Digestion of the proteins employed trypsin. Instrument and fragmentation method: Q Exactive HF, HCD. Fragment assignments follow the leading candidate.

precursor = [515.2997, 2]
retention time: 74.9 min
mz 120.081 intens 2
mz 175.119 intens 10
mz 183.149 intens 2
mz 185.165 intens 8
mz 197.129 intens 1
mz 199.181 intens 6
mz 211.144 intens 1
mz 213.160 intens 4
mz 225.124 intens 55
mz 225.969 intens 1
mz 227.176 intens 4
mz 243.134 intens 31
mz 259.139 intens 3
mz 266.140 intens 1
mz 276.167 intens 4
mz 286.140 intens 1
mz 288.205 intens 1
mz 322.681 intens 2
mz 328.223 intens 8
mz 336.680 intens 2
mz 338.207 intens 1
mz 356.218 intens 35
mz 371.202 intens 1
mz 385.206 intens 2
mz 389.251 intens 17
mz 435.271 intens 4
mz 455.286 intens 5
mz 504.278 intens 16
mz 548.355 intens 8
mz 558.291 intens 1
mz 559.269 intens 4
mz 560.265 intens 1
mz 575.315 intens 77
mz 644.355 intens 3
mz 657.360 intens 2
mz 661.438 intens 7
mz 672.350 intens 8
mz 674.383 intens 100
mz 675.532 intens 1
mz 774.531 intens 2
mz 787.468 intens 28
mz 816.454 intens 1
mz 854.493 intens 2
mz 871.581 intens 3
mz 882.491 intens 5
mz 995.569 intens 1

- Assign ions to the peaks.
  y1 175.119
y2 276.167
y3 389.251
y4 504.278
y5 575.315
y6 674.383
y7 787.468
b2 243.134
b3 356.218
b4 455.286
y2-NH3 259.139
y5-NH3 558.291
y6-NH3 657.360
b2-H2O 225.124
b3-H2O 338.207
a3 328.223
internal LV-CO 185.165
internal LL-CO 199.181
internal LV 213.160
internal LL 227.176
internal VAD 286.140

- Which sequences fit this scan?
  [+42.0106]-SLLVADLTR
How sure: 0.99
Not ruled out: none found

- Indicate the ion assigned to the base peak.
  The peak at m/z 674.383 comes from y6, that is, the last 6 residues (VADLTR), charge 1+.

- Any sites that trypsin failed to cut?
  No missed cleavages.

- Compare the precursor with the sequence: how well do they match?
  That is an error of -1.7 ppm, since the calculated m/z is 515.3006.